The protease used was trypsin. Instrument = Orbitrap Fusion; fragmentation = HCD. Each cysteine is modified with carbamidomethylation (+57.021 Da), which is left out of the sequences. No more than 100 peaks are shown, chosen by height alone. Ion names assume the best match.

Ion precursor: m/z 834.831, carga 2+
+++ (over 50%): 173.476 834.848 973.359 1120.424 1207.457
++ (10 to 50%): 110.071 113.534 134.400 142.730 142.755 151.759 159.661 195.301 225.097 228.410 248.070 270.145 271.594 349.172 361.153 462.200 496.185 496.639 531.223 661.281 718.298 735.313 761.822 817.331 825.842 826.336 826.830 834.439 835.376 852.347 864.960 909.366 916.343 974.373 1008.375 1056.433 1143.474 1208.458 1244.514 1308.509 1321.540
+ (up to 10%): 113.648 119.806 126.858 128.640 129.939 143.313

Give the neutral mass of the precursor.
1667.647 Da, calculated as (m/z − 1.00728) × 2.

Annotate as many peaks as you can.
349.172 is y3 +SDK; 916.343 is y8; 973.359 is y9 +G; 1120.424 is y10 +F; 1207.457 is y11 +S; 1308.509 is y12 +T; 248.070 is b2 +SC; 361.153 is b3 +L; 462.200 is b4 +T; 909.366 is y9-64; 1056.433 is y10-64; 1244.514 is y12-64; 531.223 is b5-18; 735.313 is b7-18; 1208.458 is y11 M+1

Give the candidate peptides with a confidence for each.
SCLTSFGGM[+15.9949]DM[+15.9949]TSDK
Posterior probability: 0.99

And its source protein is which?
Small ribosomal subunit protein eS1 (rps1a, B6K2Q6), residues 95 to 109.

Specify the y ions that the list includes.
y3, y8, y9, y10, y11 and y12.

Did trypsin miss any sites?
Zero missed sites.

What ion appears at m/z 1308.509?
That peak, m/z 1308.509, is y12: the last 12 residues (TSFGGMDMTSDK), charge 1+.